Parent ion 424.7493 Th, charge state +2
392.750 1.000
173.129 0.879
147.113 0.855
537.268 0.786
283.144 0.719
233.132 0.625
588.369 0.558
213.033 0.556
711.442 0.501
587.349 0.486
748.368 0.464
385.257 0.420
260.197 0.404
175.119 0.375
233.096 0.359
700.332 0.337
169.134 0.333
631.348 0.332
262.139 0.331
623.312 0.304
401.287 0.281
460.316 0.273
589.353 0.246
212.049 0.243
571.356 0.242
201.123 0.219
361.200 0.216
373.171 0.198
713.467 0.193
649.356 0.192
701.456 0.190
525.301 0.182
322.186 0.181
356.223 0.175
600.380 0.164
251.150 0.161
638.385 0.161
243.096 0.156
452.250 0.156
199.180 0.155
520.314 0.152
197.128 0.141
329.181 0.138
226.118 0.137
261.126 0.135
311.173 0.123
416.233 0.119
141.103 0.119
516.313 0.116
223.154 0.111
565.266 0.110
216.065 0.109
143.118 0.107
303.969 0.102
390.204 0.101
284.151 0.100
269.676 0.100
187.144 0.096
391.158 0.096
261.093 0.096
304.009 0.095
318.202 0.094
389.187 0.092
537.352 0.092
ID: M(ox)LQSLIK
Estimated probability: 99%
Modifications: oxidation on M1 | Chemical formula: C37H69N9O11S | Calculated monoisotopic mass: 847.4837 Da | Precursor mass error: +0.4 ppm | Neutral mass: 847.484 Da
Labelled peaks:
y1 +K 147.11
y2 +I 260.20
y4 +SL 460.32
y5 +Q 588.37
y6 +L 701.46
b2 +M(ox)L 261.13
b3 +Q 389.19
y5-NH3 571.36
b2-CH4SO 197.13
b5-CH4SO 525.30
b6-CH4SO 638.39
a2 233.13
parent-CH4SO++ 392.75
parent-NH3++ 416.23
internal LQS-H2O 311.17
internal LQS 329.18

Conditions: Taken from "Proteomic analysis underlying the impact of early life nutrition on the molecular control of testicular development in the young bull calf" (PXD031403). Sample from Bos taurus. Experimental condition: material: testes parenchyma. Digest: trypsin. Acquired on Q Exactive with HCD.